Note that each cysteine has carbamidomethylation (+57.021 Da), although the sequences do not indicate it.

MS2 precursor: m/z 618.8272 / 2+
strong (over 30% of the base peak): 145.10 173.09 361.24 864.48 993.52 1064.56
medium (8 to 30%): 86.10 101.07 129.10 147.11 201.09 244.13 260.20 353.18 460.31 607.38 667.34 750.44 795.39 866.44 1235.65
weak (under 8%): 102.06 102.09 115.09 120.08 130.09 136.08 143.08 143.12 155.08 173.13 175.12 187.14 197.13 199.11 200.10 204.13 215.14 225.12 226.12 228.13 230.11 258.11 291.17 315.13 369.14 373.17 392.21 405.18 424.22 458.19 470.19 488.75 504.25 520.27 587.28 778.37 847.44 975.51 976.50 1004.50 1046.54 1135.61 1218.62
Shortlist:
1. TAAENE[+14.0157]FVTLK (very likely)
Modified residues: methylation on E6
Bond coverage: 10 of 10
Observed mass: 1235.640 Da
Residues the ladder does not order: none
Ions assigned: 86.10 (immonium L/I), 102.06 (immonium E), 115.09 (internal AA-CO), 120.08 (immonium F), 129.10 (y1-H2O+), 130.09 (y1-NH3+), 143.08 (internal AA), 145.10 (a2+), 147.11 (y1+), 155.08 (b2-H2O+), 173.09 (b2+), 187.14 (internal TL-CO), 197.13 (internal TL-H2O), 201.09 (internal AE), 215.14 (internal TL), 226.12 (b3-H2O+), 230.11 (internal NE[+14.0157]-CO), 244.13 (b3+), 258.11 (internal NE[+14.0157]), 260.20 (y2+), 315.13 (internal AEN), 361.24 (y3+), 373.17 (b4+), 405.18 (internal NE[+14.0157]F), 458.19 (internal AENE[+14.0157]), 460.31 (y4+), 470.19 (b5-NH3+), 488.75 (y8-NH3++), 504.25 (internal NE[+14.0157]FV), 607.38 (y5+), 750.44 (y6+), 864.48 (y7+), 975.51 (y8-H2O+), 976.50 (y8-NH3+), 993.52 (y8+), 1046.54 (y9-H2O+), 1064.56 (y9+), 1135.61 (y10+)

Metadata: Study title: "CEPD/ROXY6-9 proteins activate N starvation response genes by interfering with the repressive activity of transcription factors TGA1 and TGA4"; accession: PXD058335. Species of origin: Arabidopsis thaliana. The sample: strain: Col-0; material: root; treatment: biotin 150 µM, 1 h; extract: streptavidin pull-down of biotinylated proteins. enzyme=trypsin. The data come from Q Exactive HF. Where isotope peaks gave a fragment's charge, it was converted to its singly charged m/z.